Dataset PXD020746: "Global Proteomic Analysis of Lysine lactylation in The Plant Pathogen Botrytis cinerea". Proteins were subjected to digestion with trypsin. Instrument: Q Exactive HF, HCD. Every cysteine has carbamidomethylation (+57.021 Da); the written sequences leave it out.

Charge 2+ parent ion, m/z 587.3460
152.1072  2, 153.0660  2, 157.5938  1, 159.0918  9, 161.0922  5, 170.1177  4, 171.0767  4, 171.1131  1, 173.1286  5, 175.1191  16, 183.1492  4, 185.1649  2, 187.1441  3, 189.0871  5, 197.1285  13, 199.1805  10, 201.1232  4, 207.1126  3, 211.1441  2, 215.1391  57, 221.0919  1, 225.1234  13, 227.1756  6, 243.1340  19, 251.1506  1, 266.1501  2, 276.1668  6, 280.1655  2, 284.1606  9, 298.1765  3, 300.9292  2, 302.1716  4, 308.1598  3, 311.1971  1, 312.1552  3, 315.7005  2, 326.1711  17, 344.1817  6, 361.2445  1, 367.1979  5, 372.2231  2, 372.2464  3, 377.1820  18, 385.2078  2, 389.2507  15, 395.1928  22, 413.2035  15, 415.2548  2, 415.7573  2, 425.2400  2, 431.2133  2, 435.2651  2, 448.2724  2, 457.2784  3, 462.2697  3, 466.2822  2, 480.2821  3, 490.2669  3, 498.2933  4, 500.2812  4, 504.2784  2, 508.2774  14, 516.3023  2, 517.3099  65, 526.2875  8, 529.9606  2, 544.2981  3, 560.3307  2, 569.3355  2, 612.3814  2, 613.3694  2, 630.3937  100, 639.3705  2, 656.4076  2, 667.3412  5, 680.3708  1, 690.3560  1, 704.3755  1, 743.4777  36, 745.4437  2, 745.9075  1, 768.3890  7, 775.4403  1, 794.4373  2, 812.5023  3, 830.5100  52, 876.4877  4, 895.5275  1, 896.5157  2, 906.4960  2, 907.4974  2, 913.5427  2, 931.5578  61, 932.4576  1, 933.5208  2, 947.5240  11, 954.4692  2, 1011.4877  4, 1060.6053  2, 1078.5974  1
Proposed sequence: ELTSLIQK(+86.04)R
Chance of being right: 90%
Precursor error: +0.8 ppm | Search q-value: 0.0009
Peak identities:
internal-TS-28 161.0922
internal-TS-18 171.0767
internal-SL-28 173.1286
y1 175.1191
internal-TS 189.0871
internal-LI-28 199.1805
internal-SL 201.1232
a2 215.1391
b2-18 225.1234
internal-LI 227.1756
b2 243.1340
internal-LTS-18 284.1606
internal-LTS 302.1716
y4(2+) 315.7005
b3-18 326.1711
b3 344.1817
y2-17 372.2231
y5(2+) 372.2464
y2 389.2507
b4-18 413.2035
internal-LTSL 415.2548
y6(2+) 415.7573
b4 431.2133
y7-18(2+) 457.2784
y7(2+) 466.2822
a5 516.3023
y3 517.3099
b5-18 526.2875
b5 544.2981
y4-18 612.3814
y4-17 613.3694
y4 630.3937
b6-18 639.3705
y5 743.4777
y6-18 812.5023
y6 830.5100
y7-18 913.5427
y7 931.5578